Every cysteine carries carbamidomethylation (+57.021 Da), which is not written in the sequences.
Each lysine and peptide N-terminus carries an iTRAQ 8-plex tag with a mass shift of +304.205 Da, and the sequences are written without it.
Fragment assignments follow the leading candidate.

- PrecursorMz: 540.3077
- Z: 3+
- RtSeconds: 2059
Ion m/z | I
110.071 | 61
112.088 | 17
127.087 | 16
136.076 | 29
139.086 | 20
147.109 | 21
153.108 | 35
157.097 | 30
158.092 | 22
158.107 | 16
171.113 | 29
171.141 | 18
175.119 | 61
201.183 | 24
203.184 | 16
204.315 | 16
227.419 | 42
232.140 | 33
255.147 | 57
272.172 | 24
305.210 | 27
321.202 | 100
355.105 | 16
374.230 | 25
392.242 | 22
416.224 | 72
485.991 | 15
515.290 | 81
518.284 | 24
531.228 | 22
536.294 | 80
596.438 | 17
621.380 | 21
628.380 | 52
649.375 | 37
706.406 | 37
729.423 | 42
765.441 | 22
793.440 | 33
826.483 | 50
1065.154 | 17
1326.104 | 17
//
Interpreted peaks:
y1 +R	175.119
y2 +P	272.172
y4 +GS	416.224
y5 +V	515.290
y6 +I	628.380
y7 +T	729.423
y8 +P	826.483
b1 +S	392.242
b3 +SG	536.294
b4 +L	649.375
b5 +G	706.406
b6 +S	793.440
y1-NH3	158.092
y2-NH3	255.147
b3-H2O	518.284
a6	765.441
internal VG	157.097
internal GL	171.113
R-NH3 immonium	112.088
whole tag	305.210
Rank 1: SSGLGSPTIVGSPR
Probability correct: 99%
Runners-up: none
Chemical formula: C62[13C]7H119N20[15N]O23
Calculated mass: 1617.8993 Da
Intensity explained: 58%
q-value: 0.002
Peptide ends: one end was not made by the enzyme
Residues the ladder does not order: S2-G3, G11-S12

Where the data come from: This one is from Capra hircus. Enzymatic digestion was performed using trypsin. Acquisition was done on Q Exactive HF.